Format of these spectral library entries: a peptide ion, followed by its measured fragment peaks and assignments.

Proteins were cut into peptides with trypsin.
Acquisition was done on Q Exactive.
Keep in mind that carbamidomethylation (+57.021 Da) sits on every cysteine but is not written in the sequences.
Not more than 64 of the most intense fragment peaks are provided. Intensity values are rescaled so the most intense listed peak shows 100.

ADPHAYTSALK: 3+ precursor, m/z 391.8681
150.026	22	?
158.094	12	?
159.076	50	a2
166.061	34	?
167.033	33	?
169.133	13	?
173.128	29	?
175.119	26	?
183.149	10	?
185.164	14	?
187.071	38	b2
197.128	9	?
201.123	16	y4-NH3²⁺
203.117	90	?
204.134	12	?
207.110	41	?
209.103	21	?
215.139	14	?
233.091	9	?
235.119	100	?
244.164	16	?
248.159	18	?
249.159	9	?
251.121	61	?
258.145	15	?
260.196	33	y2
261.156	17	?
272.171	18	?
276.155	11	?
279.116	21	?
306.155	12	internal-PHA
318.175	11	?
331.232	12	y3
357.248	19	?
404.224	47	?
418.266	18	y4
445.738	33	y8²⁺
450.731	11	?
471.290	11	?
472.274	13	?
476.215	9	?
488.244	9	?
489.265	19	?
494.272	19	?
494.766	12	?
503.292	94	?
505.266	21	?
519.314	13	y5
538.249	10	?
546.288	21	?
580.306	23	?
588.332	16	?
601.325	10	?
602.294	10	?
619.323	14	?
631.279	12	?
634.332	19	?
667.291	9	?
668.299	11	?
682.375	26	y6
687.403	14	?
728.332	12	?
753.411	64	y7
890.474	14	y8
ID confidence: secure

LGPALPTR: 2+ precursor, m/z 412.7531
155.080	14	?
155.117	15	?
158.092	6	y1-NH3
159.076	4	?
169.096	39	?
171.112	14	b2
171.149	5	?
173.129	9	?
175.118	60	y1
183.112	21	?
183.148	11	?
187.143	3	?
191.083	5	?
199.180	3	?
203.119	23	?
211.107	6	?
211.143	10	?
219.078	4	?
226.118	23	internal-GPA
226.154	15	?
230.149	4	?
235.073	4	?
249.158	54	?
251.120	3	?
252.145	3	?
255.143	19	?
258.090	28	?
260.195	19	?
268.164	4	b3
272.171	19	?
276.100	10	?
282.180	11	internal-PAL
295.150	4	?
311.207	12	a4
312.181	6	?
315.117	5	?
325.223	14	?
327.699	45	y6²⁺
339.201	5	b4
356.190	11	y3-NH3
363.216	14	?
373.174	5	?
373.218	100	y3
385.254	5	?
391.233	10	?
421.137	10	?
440.285	3	?
446.258	4	?
472.286	75	?
474.245	3	?
486.305	62	y4
547.307	4	?
557.339	82	y5
566.264	4	?
571.353	6	?
583.293	75	?
616.329	14	?
628.410	11	?
654.391	29	y6
682.367	50	?
690.333	4	?
711.411	37	y7
725.426	24	?
813.400	5	?
ID confidence: secure

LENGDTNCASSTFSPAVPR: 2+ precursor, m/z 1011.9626
172.071	7	internal-NG
175.118	14	y1
215.137	6	a2
243.132	11	b2
255.146	6	y2-NH3
272.171	100	y2
324.498	7	?
371.238	14	y3
539.328	77	y5
626.357	39	y6
773.424	31	y7
874.480	10	y8
961.505	13	y9
962.503	26	?
1048.537	55	y10
1119.583	48	y11
1279.611	39	y12
1393.651	36	y13
1494.689	10	y14
ID confidence: secure